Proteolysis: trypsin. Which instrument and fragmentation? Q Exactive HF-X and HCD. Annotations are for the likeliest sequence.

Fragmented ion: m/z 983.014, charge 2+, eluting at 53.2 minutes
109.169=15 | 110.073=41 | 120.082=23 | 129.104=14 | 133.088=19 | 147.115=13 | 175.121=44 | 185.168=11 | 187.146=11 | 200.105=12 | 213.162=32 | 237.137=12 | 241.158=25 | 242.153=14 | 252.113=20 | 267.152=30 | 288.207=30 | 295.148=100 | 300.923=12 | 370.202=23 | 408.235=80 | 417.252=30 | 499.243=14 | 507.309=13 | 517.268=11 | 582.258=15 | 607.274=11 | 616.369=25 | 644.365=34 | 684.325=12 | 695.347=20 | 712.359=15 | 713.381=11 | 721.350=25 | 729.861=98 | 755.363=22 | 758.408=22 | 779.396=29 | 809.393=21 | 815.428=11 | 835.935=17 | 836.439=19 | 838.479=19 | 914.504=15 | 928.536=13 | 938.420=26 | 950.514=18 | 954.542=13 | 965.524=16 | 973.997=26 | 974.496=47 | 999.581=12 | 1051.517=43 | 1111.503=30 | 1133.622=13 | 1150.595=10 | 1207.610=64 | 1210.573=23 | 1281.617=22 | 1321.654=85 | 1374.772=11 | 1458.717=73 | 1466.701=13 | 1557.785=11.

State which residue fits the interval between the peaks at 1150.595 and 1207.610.
The difference is 57.015, which corresponds to glycine (G), residue mass 57.021.

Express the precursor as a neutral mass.
By the relation M = (m/z − 1.00728) × 2, M is 1964.013 Da.

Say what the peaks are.
175.121 y1, 288.207 y2, 417.252 y3, 695.347 y5, 809.393 y6, 1051.517 y8, 1150.595 y9, 1207.610 y10, 1321.654 y11, 1458.717 y12, 729.861 y12(2+), 1557.785 y13, 779.396 y13(2+), 835.935 y14(2+), 295.148 b2, 408.235 b3, 507.309 b4, 644.365 b5, 758.408 b6, 815.428 b7, 914.504 b8, 721.350 y12-17(2+), 267.152 a2, 616.369 a5, 973.997 p-18(2+), 974.496 p-17(2+), 185.168 int. LV-28, 213.162 int. LV, 237.137 int. VH, 252.113 int. HN, 110.073 H immonium, 120.082 F immonium, 836.439 y14(2+) 13C

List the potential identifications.
FFLVHNGVIENYDELR (very high)

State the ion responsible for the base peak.
m/z 295.148 is assigned as b2, that is, the first 2 residues (FF), charge 1+.